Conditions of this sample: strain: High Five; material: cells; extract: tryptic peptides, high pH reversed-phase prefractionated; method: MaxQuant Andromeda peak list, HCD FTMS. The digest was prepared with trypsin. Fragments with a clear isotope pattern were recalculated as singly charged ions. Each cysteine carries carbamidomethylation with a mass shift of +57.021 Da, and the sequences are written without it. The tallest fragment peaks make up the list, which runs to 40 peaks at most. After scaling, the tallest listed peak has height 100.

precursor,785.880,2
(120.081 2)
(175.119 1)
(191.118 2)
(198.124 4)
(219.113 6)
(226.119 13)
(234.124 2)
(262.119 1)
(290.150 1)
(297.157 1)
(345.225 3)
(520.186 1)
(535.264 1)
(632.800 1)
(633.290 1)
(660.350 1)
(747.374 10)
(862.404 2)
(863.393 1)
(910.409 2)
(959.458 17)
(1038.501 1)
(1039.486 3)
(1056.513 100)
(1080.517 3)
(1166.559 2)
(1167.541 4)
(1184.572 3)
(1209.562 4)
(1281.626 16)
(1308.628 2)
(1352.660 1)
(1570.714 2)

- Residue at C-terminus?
  That is arginine (R).

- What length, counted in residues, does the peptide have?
  A total of 14 residues.

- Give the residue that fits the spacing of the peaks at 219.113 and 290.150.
  With a residue mass of 71.037, alanine (A) matches the gap of 71.037.

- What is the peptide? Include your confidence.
  FAAPQPPDSWEGIR - strong

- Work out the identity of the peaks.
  [(120.081, "immonium F"), (175.119, "y1"), (191.118, "a2"), (198.124, "internal PQ-CO"), (219.113, "b2"), (226.119, "internal PQ"), (290.150, "b3"), (297.157, "internal APQ"), (345.225, "y3"), (632.800, "y11-NH3²⁺"), (660.350, "y5"), (747.374, "y6"), (862.404, "y7"), (959.458, "y8"), (1038.501, "y9-H2O"), (1039.486, "y9-NH3"), (1056.513, "y9"), (1166.559, "y10-H2O"), (1167.541, "y10-NH3"), (1184.572, "y10"), (1281.626, "y11"), (1352.660, "y12")]